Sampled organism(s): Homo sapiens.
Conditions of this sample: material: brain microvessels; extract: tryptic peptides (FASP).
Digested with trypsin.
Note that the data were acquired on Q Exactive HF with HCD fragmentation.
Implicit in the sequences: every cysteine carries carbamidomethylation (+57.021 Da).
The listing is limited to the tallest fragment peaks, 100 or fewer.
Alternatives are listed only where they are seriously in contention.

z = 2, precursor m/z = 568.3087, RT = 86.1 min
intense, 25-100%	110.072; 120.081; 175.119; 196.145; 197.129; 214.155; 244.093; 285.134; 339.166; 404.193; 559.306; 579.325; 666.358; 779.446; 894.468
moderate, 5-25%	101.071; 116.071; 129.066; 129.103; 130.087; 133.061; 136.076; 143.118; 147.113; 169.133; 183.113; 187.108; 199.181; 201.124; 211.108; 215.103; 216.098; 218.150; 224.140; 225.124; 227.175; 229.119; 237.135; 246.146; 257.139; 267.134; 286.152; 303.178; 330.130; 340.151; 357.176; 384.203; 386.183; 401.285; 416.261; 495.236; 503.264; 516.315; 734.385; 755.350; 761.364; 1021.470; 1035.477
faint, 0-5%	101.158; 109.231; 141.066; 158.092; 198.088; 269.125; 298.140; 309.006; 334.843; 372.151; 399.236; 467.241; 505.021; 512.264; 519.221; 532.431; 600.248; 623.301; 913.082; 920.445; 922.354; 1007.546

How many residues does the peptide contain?
The peptide is 9 residues long.

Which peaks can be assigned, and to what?
101.071 a1 | 136.076 imm(Y) | 158.092 y1-NH3 | 175.119 y1 | 183.113 internal-LS-H2O | 201.124 internal-LS | 214.155 a2 | 224.140 b2-H2O | 225.124 b2-NH3 | 229.119 internal-LD | 286.152 y2-NH3 | 303.178 y2 | 339.166 b3-H2O | 340.151 b3-NH3 | 357.176 b3 | 399.236 y3-NH3 | 416.261 y3 | 559.306 p-H2O²⁺ | 579.325 y4 | 666.358 y5 | 779.446 y6 | 894.468 y7 | 1007.546 y8

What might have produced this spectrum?
QLDLSYLQR
Match probability: 99%

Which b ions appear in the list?
b3.

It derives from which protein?
Alpha-1,3-mannosyl-glycoprotein 2-beta-N-acetylglucosaminyltransferase (MGAT1, P26572), residues 343 to 351.